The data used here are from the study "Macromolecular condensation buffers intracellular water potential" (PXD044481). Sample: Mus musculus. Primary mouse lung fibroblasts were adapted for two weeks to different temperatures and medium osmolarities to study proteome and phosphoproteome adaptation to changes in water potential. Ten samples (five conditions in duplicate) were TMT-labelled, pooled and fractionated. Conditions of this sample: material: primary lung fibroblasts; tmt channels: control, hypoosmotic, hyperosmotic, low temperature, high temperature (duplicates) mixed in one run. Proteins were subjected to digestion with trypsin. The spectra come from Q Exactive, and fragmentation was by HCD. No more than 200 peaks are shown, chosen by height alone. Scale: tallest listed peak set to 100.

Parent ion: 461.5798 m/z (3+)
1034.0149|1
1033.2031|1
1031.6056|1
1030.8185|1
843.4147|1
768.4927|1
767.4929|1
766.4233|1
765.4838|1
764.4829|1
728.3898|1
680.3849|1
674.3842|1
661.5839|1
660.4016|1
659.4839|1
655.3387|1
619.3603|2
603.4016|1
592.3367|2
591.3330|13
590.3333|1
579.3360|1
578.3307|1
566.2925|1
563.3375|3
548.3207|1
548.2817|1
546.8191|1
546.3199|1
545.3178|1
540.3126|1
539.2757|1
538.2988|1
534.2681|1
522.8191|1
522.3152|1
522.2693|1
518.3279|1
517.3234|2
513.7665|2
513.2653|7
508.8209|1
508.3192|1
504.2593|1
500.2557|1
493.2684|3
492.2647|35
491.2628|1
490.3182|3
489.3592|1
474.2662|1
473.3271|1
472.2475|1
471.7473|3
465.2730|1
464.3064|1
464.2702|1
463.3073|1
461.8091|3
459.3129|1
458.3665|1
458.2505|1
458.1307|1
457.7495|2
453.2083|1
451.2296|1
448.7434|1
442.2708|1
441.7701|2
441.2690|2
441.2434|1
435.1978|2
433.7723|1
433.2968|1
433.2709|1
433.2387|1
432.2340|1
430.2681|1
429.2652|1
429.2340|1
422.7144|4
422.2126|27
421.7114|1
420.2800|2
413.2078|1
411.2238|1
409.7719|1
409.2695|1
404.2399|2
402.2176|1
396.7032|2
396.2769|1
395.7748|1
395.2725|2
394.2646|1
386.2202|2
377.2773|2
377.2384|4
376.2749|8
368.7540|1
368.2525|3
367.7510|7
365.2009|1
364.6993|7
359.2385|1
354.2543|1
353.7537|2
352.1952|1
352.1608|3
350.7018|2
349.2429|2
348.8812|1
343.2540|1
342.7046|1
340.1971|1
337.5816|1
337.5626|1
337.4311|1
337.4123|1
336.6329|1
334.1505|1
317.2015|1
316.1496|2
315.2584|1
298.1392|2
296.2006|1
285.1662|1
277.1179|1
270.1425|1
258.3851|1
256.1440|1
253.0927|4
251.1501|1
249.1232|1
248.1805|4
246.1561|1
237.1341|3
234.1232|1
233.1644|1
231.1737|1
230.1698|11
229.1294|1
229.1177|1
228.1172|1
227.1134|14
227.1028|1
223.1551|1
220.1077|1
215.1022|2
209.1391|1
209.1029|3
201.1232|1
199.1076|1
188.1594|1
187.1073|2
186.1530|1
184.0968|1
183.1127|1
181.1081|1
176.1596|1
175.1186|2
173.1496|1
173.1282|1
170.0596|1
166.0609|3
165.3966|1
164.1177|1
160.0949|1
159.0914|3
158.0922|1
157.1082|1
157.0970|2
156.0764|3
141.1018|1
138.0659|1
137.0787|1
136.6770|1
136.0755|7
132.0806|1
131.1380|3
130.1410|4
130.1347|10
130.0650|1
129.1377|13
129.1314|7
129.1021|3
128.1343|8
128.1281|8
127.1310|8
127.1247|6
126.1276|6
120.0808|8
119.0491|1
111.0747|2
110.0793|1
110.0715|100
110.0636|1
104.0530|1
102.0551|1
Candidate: (+229.16)-FDVHDVTLHA
Reliability: 99%
Chemical formula: C60[13C]4H96N15[15N]O18 | Monoisotopic mass: 1381.7193 Da | Matched intensity: 70% | Backbone bonds with an ion: 8 of 9 | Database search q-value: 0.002 | Protein's organism: Mus musculus | Residues whose order the peaks leave open: H9-A10
Ions assigned:
227.1134  y2
340.1971  y3
441.2434  y4
540.3126  y5
655.3387  y6
396.7032  y7^2
377.2384  b1
492.2647  b2
591.3330  b3
728.3898  b4
364.6993  b4^2
843.4147  b5
422.2126  b5^2
471.7473  b6^2
522.2693  b7^2
209.1029  y2-H2O
413.2078  b5-H2O^2
513.2653  b7-H2O^2
349.2429  a1
464.2702  a2
563.3375  a3
173.1282  int(VT-CO)
183.1127  int(VT-H2O)
187.1073  int(DV-CO)
201.1232  int(VT)
209.1391  int(VH-CO)
215.1022  int(DV)
223.1551  int(LH-CO)
237.1341  int(VH)
251.1501  int(LH)
253.0927  int(HD)
298.1392  int(DVT-H2O)
316.1496  int(DVT)
352.1608  int(DVH)
352.1952  int(TLH)
429.2340  int(DVTL)
451.2296  int(VHDV)
453.2083  int(HDVT)
110.0715  immonium H
120.0808  immonium F
230.1698  intact tag
126.1276  reporter ion
127.1247  reporter ion
127.1310  reporter ion
128.1281  reporter ion
128.1343  reporter ion
129.1314  reporter ion
129.1377  reporter ion
130.1347  reporter ion
130.1410  reporter ion
131.1380  reporter ion
111.0747  immonium H isotope
228.1172  y2 isotope
231.1737  intact tag isotope
365.2009  b4^2 isotope
422.7144  b5^2 isotope
465.2730  a2 isotope
472.2475  b6^2 isotope
493.2684  b2 isotope
513.7665  b7-H2O^2 isotope
592.3367  b3 isotope